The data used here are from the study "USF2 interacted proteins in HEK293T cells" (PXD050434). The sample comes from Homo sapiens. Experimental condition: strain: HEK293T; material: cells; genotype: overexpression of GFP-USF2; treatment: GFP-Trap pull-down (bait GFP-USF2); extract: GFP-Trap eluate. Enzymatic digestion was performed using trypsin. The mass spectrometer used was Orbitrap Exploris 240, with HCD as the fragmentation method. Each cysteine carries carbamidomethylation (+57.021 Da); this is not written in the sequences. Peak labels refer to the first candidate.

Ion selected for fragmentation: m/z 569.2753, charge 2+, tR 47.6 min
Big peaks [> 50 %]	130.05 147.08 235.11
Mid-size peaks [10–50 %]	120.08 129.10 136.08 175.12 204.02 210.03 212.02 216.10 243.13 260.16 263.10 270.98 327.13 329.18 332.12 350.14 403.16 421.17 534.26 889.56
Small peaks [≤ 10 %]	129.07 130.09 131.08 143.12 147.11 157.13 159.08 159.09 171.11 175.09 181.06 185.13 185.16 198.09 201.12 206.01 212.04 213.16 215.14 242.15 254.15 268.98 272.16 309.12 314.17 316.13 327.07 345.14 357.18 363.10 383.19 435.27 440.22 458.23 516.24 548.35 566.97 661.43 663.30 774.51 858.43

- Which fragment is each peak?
  - 147.08: y_1
- 260.16: y_2
- 263.10: b_2
- 350.14: b_3
- 421.17: b_4
- 534.26: b_5
- 663.30: b_6
- 129.07: y_1-H2O
- 130.05: y_1-NH3
- 242.15: y_2-H2O
- 243.13: y_2-NH3
- 458.23: y_4-NH3
- 858.43: y_8-NH3
- 332.12: b_3-H2O
- 403.16: b_4-H2O
- 516.24: b_5-H2O
- 235.11: a_2
- 131.08: SA-CO internal
- 157.13: AL-CO internal
- 159.08: SA internal
- 185.13: AL internal
- 198.09: SQ-H2O internal
- 216.10: SQ internal
- 254.15: SAL-H2O internal
- 272.16: SAL internal
- 314.17: ALE internal
- 327.13: ESQ-H2O internal
- 329.18: SQL internal
- 345.14: ESQ internal
- 120.08: immonium F

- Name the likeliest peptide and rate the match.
  DFSALESQLQ
ID confidence: near certain, 99%